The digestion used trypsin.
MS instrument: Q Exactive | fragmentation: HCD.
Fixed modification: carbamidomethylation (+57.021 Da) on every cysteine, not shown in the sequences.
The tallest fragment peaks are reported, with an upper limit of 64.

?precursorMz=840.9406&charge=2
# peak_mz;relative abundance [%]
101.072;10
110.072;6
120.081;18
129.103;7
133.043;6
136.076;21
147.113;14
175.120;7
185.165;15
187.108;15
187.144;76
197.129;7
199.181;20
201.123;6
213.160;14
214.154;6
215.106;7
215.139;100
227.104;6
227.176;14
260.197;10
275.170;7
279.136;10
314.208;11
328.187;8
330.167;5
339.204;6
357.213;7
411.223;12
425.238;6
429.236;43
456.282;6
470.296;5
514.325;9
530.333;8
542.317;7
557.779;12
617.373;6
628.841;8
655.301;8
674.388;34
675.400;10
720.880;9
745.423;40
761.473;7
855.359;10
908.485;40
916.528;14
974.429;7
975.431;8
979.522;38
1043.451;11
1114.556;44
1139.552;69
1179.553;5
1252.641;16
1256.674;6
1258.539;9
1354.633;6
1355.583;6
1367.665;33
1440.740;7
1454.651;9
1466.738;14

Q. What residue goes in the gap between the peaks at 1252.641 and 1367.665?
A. Observed difference: 115.024. Matching residue: aspartate (D). Residue mass: 115.027.

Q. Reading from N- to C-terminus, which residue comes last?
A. Lysine (K).

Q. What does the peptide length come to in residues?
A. Its length is 16 residues.

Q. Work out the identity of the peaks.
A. y1-18 = 129.103, imm(C(cam)) = 133.043, imm(Y) = 136.076, y1 = 147.113, internal-LV-28 = 185.165, a2 = 187.144, b2-18 = 197.129, internal-LV = 213.160, b2 = 215.139, y2 = 260.197, b3 = 314.208, internal-LVD = 328.187, b4-18 = 411.223, b4 = 429.236, y4-17 = 456.282, a5 = 514.325, y5 = 530.333, b5 = 542.317, y7 = 674.388, y8 = 745.423, y9 = 908.485, y10 = 979.522, y11 = 1139.552, y12 = 1252.641, y13 = 1367.665, y14 = 1466.738

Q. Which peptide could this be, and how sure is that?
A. TLVDICAYAGSGNVLK - very likely, 90%

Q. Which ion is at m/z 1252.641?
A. The peak at m/z 1252.641 is y12: the last 12 residues (ICAYAGSGNVLK), charge 1+.

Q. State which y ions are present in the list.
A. y1, y2, y5, y7, y8, y9, y10, y11, y12, y13 and y14.

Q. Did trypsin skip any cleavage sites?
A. Zero missed sites.

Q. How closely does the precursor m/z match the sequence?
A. Theoretical m/z = 840.9349, thus error = +6.8 ppm.